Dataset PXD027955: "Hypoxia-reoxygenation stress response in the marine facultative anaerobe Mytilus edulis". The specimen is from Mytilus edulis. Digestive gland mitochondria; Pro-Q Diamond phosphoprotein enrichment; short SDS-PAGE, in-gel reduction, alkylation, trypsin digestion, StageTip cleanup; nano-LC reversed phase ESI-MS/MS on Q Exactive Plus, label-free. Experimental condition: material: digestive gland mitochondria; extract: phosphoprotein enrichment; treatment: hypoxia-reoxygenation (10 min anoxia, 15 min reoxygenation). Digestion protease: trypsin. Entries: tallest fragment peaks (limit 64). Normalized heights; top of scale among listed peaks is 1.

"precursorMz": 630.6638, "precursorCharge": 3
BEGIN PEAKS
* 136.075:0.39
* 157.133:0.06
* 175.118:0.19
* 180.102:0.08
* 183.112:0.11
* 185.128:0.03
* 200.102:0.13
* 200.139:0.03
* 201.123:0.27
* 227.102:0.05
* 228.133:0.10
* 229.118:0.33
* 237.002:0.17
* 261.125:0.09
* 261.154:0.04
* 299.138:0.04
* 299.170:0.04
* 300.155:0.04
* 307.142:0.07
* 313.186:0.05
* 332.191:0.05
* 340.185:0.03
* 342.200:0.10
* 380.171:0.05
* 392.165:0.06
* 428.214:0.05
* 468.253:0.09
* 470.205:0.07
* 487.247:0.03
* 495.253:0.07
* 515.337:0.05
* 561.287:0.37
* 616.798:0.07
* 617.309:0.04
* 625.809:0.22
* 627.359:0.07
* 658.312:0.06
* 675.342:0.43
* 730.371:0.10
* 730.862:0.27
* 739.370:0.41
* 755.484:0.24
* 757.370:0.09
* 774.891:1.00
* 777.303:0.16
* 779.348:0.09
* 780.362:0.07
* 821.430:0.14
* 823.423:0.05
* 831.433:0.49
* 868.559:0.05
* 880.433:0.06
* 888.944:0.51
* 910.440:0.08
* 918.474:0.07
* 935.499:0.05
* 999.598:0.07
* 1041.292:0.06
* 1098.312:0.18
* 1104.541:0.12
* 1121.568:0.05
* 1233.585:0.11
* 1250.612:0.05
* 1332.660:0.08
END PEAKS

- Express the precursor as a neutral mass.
  The calculation (m/z − 1.00728) × 3 returns 1888.970 Da.

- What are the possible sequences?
  1) IDIAQVEGEYQEALRR: almost certain, 99%

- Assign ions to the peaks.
  y(1): 175.118
y(4): 515.337
y(7): 935.499
y(7)²⁺: 468.253
y(9): 1121.568
y(9)²⁺: 561.287
y(10): 1250.612
y(10)²⁺: 625.809
y(11)²⁺: 675.342
y(12)²⁺: 739.370
y(13)²⁺: 774.891
y(14)²⁺: 831.433
y(15)²⁺: 888.944
b(2): 229.118
b(3): 342.200
y(5)-NH3: 627.359
y(7)-NH3: 918.474
y(9)-NH3: 1104.541
y(10)-NH3: 1233.585
y(10)-H2O²⁺: 616.798
y(11)-NH3: 1332.660
y(12)-H2O²⁺: 730.371
y(12)-NH3²⁺: 730.862
y(15)-NH3²⁺: 880.433
a(2): 201.123
int. IA-CO: 157.133
int. IA: 185.128
int. AQ: 200.102
int. QV-CO: 200.139
int. QV: 228.133
int. AQV: 299.170
int. DIA: 300.155
int. IAQ: 313.186
int. DIAQ: 428.214
imm(Y): 136.075

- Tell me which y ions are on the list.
  y1, y4, y7, y9, y10, y11, y12, y13, y14 and y15.